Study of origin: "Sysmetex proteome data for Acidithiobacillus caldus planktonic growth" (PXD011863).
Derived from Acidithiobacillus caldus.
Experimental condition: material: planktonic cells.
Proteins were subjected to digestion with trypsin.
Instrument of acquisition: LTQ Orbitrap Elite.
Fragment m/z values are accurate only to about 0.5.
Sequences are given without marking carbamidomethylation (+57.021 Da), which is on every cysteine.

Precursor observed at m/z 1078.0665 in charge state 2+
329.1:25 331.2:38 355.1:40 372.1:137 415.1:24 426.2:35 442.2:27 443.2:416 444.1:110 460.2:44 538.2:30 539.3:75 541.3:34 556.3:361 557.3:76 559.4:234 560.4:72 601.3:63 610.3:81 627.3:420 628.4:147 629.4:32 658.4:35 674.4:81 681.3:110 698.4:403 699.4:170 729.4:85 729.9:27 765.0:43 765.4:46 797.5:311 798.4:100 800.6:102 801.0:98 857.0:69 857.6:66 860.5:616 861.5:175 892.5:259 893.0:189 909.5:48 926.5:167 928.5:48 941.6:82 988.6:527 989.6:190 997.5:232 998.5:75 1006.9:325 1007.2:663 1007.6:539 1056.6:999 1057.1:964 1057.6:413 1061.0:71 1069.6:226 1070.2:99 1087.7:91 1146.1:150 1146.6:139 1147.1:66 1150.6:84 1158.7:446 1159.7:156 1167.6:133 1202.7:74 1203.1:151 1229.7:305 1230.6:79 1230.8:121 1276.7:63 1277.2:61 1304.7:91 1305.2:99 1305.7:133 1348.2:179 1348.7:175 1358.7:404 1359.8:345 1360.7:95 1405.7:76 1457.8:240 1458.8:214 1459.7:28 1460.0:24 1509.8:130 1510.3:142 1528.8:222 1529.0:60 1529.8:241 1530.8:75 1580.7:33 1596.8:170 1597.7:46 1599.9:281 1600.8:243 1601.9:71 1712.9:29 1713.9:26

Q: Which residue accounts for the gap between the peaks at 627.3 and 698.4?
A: The difference is 71.1, which corresponds to alanine (A), residue mass 71.0.

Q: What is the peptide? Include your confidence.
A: [+43.0058]-VNDAIAAVEAAVKGEDVEAIK
Probability: 90%

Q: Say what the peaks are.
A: 331.2 is y3; 355.1 is b3-NH3; 372.1 is b3; 426.2 is b4-NH3; 443.2 is b4; 444.1 is b4 13C; 460.2 is y4; 538.2 is b5-H2O; 539.3 is b5-NH3; 541.3 is y5-H2O; 556.3 is b5; 557.3 is b5 13C; 559.4 is y5; 560.4 is y5 13C; 610.3 is b6-NH3; 627.3 is b6; 628.4 is b6 13C; 674.4 is y6; 681.3 is b7-NH3; 698.4 is b7; 699.4 is b7 13C; 729.4 is y14++; 765.0 is y15++; 797.5 is b8; 798.4 is b8 13C; 800.6 is y16++; 857.0 is y17++; 860.5 is y8; 861.5 is y8 13C; 892.5 is y18++; 909.5 is b9-NH3; 926.5 is b9; 988.6 is y9; 989.6 is y9 13C; 997.5 is b10; 998.5 is b10 13C; 1007.2 is y20++; 1087.7 is y10; 1150.6 is b12-NH3; 1158.7 is y11; 1159.7 is y11 13C; 1167.6 is b12; 1229.7 is y12; 1230.6 is y12 13C; 1358.7 is y13; 1359.8 is y13 13C; 1457.8 is y14; 1458.8 is y14 13C; 1528.8 is y15; 1596.8 is b16; 1597.7 is b16 13C; 1599.9 is y16; 1600.8 is y16 13C; 1712.9 is y17; 1713.9 is y17 13C

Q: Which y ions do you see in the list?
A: y3, y4, y5, y6, y8, y9, y10, y11, y12, y13, y14, y15, y16, y17, y18 and y20.

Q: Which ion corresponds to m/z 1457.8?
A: For m/z 1457.8, the assignment is y14: the last 14 residues (VEAAVKGEDVEAIK), charge 1+.

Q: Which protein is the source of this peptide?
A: Chaperone protein DnaK (dnaK, A0A1E7YMD0), residues 564 to 584.

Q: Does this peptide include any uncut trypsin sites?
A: 1 missed, following K13.